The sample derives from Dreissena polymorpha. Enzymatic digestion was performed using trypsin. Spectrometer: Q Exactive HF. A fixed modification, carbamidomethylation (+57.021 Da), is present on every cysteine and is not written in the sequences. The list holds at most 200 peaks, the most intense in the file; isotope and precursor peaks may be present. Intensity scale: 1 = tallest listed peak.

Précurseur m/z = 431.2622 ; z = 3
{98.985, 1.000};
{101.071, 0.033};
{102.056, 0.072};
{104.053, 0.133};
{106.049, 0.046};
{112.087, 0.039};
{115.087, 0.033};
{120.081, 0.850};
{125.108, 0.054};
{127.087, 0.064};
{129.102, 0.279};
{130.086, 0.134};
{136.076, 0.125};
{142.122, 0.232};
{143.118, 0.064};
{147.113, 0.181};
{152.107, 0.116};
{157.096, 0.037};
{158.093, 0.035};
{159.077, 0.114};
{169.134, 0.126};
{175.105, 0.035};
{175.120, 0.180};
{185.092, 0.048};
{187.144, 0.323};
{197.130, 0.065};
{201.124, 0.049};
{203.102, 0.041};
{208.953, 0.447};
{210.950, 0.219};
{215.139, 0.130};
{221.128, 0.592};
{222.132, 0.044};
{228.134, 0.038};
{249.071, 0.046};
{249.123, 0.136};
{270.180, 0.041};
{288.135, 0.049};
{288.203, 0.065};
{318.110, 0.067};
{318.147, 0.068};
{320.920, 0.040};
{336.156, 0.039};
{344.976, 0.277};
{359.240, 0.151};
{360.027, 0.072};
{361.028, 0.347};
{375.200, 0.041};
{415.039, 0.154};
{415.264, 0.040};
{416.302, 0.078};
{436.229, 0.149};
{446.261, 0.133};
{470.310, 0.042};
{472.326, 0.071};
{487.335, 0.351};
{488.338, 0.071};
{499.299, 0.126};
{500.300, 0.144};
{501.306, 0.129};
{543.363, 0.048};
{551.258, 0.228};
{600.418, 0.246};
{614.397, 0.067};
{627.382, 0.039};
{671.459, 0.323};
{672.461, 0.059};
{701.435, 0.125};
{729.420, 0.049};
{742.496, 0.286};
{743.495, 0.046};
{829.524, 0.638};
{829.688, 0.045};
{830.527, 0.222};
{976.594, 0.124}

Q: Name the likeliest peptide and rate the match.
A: LTTFSAALALRK, 0.99

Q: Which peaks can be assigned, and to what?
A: imm(R-NH3) 112.09; imm(F) 120.08; y1-H2O 129.10; y1-NH3 130.09; y1 147.11; a2 187.14; b2-H2O 197.13; b2 215.14; internal TFS-H2O 318.15; internal TFS 336.16; y8(2+) 415.26; y3 416.30; y4-NH3 470.31; y4 487.34; y4 M+1 488.34; y5 600.42; y6 671.46; y6 M+1 672.46; y7 742.50; y7 M+1 743.50; y8 829.52; y8 M+1 830.53; y9 976.59